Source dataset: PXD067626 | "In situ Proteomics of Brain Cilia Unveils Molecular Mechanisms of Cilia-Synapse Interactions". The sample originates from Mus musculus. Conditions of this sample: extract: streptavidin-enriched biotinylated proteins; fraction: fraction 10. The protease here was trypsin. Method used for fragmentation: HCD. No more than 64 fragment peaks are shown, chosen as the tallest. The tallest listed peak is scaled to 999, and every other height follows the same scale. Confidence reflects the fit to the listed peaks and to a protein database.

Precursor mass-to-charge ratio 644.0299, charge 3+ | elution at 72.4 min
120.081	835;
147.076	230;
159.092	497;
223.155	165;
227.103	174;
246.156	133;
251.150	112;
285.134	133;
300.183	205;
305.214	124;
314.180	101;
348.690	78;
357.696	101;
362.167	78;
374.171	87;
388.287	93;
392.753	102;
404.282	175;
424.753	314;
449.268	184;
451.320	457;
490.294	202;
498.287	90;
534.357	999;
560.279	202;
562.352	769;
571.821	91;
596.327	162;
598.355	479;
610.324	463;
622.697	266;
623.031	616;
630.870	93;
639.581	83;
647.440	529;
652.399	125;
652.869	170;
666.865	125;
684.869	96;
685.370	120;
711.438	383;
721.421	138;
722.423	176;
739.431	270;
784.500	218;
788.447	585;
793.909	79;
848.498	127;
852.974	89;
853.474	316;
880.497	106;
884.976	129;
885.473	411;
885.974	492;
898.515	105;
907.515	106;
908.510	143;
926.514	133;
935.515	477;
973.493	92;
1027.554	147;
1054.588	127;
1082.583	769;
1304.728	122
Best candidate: (+304.21)-GSIPEFFHIM(+15.99)K(+304.21)
ID confidence: 0.99
Competing matches: -
Modifications: a TMTpro tag on the N-terminus, oxidation on M10 and a TMTpro tag on K11
Formula: C78[13C]14H142N16[15N]4O22S
Calculated mass: 1929.0679 Da
Backbone bonds with an ion: 8 of 10
Source protein: L-aminoadipate-semialdehyde dehydrogenase-phosphopantetheinyl transferase (Aasdhppt, Q9CQF6)
Protein positions: 139-149
Taxon: Mus musculus
Observed mass: 1929.068 Da
Order not fixed by the main ion series: G1-S2, P4-E5
Peak identities: 120.081 F immonium, 223.155 int HI-CO, 227.103 int PE, 251.150 int HI, 285.134 int FH, 305.214 whole tag, 374.171 int PEF, 392.753 y4-CH4SO^2, 424.753 y4^2, 449.268 b2, 451.320 y1, 498.287 y5^2, 534.357 a3, 562.352 b3, 571.821 y6^2, 598.355 y2, 610.324 b8^2, 622.697 parent-CH4SO^3, 647.440 y3-CH4SO, 652.869 y8-CH4SO^2, 666.865 b9^2, 684.869 y8^2, 685.370 y8^2+i, 711.438 y3, 784.500 y4-CH4SO, 788.447 b5, 848.498 y4, 907.515 a6, 935.515 b6, 1054.588 a7, 1082.583 b7, 1304.728 y8-CH4SO